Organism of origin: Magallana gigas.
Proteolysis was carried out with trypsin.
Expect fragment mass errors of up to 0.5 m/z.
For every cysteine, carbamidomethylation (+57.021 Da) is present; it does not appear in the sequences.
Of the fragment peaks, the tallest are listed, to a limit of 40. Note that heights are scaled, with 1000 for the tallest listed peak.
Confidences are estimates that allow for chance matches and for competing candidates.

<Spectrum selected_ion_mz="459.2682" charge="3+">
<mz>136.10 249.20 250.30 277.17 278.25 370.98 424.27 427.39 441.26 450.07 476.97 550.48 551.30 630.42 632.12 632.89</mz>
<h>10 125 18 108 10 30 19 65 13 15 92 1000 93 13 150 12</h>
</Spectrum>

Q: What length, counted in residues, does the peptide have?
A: The peptide is 11 residues long.

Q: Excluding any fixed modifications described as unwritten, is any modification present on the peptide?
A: No, nothing to report.

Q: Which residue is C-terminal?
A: It is arginine (R).

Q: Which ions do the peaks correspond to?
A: 370.98 [y6++] | 427.39 [y7++] | 476.97 [y8++] | 550.48 [y9++] | 632.12 [y10++] | 277.17 [b2] | 424.27 [b3] | 249.20 [a2] | 136.10 [Imm-Y]

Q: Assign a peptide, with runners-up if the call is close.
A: IYFVIFHPLAR
Certainty: confident, 99%

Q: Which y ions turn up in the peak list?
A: y6, y7, y8, y9 and y10.

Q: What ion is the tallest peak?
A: Peak m/z 550.48 -> y9++: the last 9 residues (FVIFHPLAR), charge 2+.

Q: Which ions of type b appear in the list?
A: b2 and b3.